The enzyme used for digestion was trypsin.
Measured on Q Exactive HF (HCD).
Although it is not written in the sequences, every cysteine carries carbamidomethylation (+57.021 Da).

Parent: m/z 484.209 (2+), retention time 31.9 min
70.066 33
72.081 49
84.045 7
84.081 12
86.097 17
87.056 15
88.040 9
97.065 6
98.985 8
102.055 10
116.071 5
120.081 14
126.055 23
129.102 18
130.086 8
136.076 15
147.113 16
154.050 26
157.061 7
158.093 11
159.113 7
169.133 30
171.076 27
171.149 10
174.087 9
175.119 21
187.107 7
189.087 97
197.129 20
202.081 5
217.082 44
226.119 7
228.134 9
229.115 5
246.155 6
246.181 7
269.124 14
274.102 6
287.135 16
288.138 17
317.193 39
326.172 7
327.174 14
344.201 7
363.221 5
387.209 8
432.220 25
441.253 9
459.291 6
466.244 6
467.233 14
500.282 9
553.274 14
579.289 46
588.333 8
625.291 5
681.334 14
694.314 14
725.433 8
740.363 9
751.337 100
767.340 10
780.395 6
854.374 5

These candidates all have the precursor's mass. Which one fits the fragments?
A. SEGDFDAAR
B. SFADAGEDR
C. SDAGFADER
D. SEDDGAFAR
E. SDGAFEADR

Answer: A
The number of matched b and y ions is 9 for A, 1 for B, 3 for C, 4 for D and 1 for E.

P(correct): 99%
Peak annotations:
mz,ion
751.337,y7
189.087,a2
579.289,y5
217.082,b2
317.193,y3
432.220,y4
175.119,y1
120.081,immonium F
694.314,y6
158.093,y1-NH3
102.055,immonium E
88.040,immonium D
84.045,immonium E-H2O
274.102,b3
246.155,y2